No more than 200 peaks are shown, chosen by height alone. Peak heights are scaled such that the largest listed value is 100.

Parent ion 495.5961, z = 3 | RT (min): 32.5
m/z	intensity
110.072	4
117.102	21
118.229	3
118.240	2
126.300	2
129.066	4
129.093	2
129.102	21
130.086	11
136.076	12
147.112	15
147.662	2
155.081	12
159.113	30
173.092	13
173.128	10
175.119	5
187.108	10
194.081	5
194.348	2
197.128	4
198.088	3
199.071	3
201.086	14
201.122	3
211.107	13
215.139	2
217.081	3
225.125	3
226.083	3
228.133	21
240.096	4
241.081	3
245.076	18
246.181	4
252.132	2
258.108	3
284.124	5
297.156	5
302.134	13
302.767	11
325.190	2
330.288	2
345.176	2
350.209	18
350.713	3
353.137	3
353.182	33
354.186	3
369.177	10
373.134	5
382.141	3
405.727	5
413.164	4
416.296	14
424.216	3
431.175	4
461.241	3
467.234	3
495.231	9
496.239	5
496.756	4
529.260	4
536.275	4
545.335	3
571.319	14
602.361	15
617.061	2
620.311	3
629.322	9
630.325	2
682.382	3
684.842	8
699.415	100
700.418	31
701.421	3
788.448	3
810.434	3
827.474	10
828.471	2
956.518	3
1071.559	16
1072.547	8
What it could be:
1. VQSVDEQPGEIRK (99%)
Calculated monoisotopic mass: 1483.7631 Da; Precursor error: +2.3 ppm; Bonds covered: 9 of 12; Protein match: Mitochondrial ribosomal protein S34 (mRpS34, Q9VV39); Taxon: Drosophila melanogaster
Peak identities:
m/z 129.102: y1-H2O
m/z 130.086: y1-NH3
m/z 147.112: y1
m/z 155.081: int PG
m/z 159.113: int SV-CO
m/z 187.108: int SV
m/z 211.107: b2-NH3
m/z 217.081: int DE-CO
m/z 228.133: b2
m/z 240.096: int EQ-H2O
m/z 245.076: int DE
m/z 258.108: int EQ
m/z 284.124: int PGE
m/z 297.156: b3-H2O
m/z 302.134: int SVD
m/z 350.209: y6++
m/z 350.713: y6++ isotope
m/z 373.134: int DEQ
m/z 405.727: y7-NH3++
m/z 416.296: y3
m/z 431.175: int SVDE
m/z 529.260: b5
m/z 536.275: y9++
m/z 545.335: y4
m/z 602.361: y5
m/z 620.311: y11-H2O++
m/z 629.322: y11++
m/z 682.382: y6-NH3
m/z 684.842: y12-NH3++
m/z 699.415: y6
m/z 700.418: y6 isotope
m/z 701.421: y6 2nd isotope
m/z 810.434: y7-NH3
m/z 827.474: y7
m/z 828.471: y7 isotope
m/z 956.518: y8

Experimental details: The analysed material came from Drosophila melanogaster. Sample details: material: flight muscle. Digestion: trypsin. These are HCD spectra acquired on Q Exactive HF.